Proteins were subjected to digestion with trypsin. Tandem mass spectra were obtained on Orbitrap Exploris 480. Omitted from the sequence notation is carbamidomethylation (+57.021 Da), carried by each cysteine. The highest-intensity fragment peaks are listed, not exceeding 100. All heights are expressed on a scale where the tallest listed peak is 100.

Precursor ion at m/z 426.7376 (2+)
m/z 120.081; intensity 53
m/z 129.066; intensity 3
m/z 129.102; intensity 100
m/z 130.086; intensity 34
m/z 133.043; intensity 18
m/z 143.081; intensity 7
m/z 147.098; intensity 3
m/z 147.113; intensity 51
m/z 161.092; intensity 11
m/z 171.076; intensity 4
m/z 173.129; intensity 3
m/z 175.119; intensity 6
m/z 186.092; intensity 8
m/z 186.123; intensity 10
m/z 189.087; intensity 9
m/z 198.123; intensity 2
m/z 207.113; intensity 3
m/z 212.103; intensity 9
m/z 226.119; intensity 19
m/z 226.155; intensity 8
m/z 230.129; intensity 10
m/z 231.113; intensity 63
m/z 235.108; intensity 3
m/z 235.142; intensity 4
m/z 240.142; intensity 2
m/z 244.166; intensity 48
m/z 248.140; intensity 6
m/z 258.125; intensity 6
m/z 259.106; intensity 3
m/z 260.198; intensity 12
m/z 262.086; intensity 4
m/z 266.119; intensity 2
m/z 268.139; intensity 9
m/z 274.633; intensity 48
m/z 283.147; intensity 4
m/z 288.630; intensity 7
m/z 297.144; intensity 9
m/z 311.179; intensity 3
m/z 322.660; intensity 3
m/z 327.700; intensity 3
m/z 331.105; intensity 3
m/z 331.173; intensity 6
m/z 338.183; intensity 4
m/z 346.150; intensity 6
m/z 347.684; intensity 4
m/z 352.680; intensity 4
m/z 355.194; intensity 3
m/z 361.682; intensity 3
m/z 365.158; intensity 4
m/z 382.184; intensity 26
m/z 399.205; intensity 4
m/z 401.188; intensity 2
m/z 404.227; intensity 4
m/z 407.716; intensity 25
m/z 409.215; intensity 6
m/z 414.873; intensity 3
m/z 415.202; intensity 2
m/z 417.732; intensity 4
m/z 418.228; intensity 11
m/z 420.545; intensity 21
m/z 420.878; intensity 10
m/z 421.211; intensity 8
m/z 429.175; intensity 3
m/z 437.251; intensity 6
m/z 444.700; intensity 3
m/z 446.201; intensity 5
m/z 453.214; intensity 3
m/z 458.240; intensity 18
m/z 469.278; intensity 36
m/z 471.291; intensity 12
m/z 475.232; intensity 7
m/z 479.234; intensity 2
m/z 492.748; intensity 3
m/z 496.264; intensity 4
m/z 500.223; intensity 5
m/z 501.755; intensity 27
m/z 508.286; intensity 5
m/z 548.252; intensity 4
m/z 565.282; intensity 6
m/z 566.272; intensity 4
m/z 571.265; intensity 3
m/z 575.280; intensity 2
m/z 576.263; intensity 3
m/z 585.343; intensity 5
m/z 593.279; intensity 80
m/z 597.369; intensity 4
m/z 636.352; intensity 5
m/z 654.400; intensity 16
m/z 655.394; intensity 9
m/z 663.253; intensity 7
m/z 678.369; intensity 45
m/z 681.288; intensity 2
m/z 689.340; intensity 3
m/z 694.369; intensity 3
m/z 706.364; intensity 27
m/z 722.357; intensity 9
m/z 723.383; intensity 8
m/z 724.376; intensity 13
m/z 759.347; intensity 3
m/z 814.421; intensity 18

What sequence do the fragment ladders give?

The precursor ion (m/z 426.7376, charge 2+) has a neutral mass of 851.461 Da.

y-ion ladder, read starting at the C-terminus, from H2O plus a proton (19.018):
y1 147.113: +128.095 = K
y2 260.198: +113.085 = L/I
y4 471.291: +211.093 = a mass that would fit N + P
y5 585.343: +114.052 = N
From the last y ion to the intact peptide (MH+): 267.12 = a gap (residues unknown)

b ladder (N-terminus first), start = proton (1.007):
b? 268.139: +267.132 = a gap (residues unknown)
b? 382.184: +114.045 = N
b? 479.234: +97.050 = P
b? 593.279: +114.045 = N
b? 706.364: +113.085 = L/I
Step from the final b ion to the whole peptide (MH+ - H2O): 128.09 = K

Together the steps give {267.132}NPNLK, with each open stretch written as its mass. Mass does not tell L from I, so L stands for either.

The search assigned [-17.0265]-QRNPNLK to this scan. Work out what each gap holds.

[-17.0265]-QR accounts for the 267.132 gap (calc. 267.133).
The whole peptide comes to 851.461 Da, against 851.461 measured.

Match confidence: good
Explained peaks:
129.102  y1-H2O
130.086  y1-NH3
147.113  y1
231.113  b4-H2O++
240.142  a2
260.198  y2
268.139  b2
288.630  b5-NH3++
297.144  b5++
365.158  b3-NH3
382.184  b3
417.732  precursor-H2O++
418.228  precursor-NH3++
471.291  y4
479.234  b4
565.282  a5
576.263  b5-NH3
585.343  y5
593.279  b5
678.369  a6
689.340  b6-NH3
706.364  b6